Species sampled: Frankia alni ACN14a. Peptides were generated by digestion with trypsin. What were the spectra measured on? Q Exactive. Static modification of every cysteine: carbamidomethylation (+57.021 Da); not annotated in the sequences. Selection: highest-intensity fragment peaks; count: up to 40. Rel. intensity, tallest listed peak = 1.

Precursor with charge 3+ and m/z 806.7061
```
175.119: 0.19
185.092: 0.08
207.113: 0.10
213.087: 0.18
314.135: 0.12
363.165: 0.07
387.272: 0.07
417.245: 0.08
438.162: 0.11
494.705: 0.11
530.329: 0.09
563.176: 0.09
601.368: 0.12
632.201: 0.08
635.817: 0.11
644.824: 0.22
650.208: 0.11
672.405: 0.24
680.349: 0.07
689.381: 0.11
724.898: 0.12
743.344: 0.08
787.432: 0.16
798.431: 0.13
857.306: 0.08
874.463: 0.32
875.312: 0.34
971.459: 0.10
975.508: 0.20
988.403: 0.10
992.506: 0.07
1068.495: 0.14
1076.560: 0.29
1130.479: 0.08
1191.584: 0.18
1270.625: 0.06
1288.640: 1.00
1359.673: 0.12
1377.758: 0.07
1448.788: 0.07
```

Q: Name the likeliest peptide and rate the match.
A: M(ox)DDGQSPAGLAAPDTTSDAALLER [0.99]

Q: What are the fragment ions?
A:
175.119	y1
185.092	int(SP)
213.087	int(PD)
314.135	int(PDT)
417.245	y3
530.329	y4
563.176	b5
601.368	y5
632.201	b6-H2O
635.817	y12-H2O(2+)
644.824	y12(2+)
650.208	b6
672.405	y6
787.432	y7
857.306	b9-H2O
874.463	y8
875.312	b9
975.508	y9
988.403	b10
992.506	y20(2+)
1076.560	y10
1130.479	b12
1191.584	y11
1270.625	y12-H2O
1288.640	y12
1359.673	y13
Looks chimeric with: YAQACNLFAGPDVEHKLDVLR [z=3] - b3 363.165, y3 387.272, y12 1377.758, y13 1448.788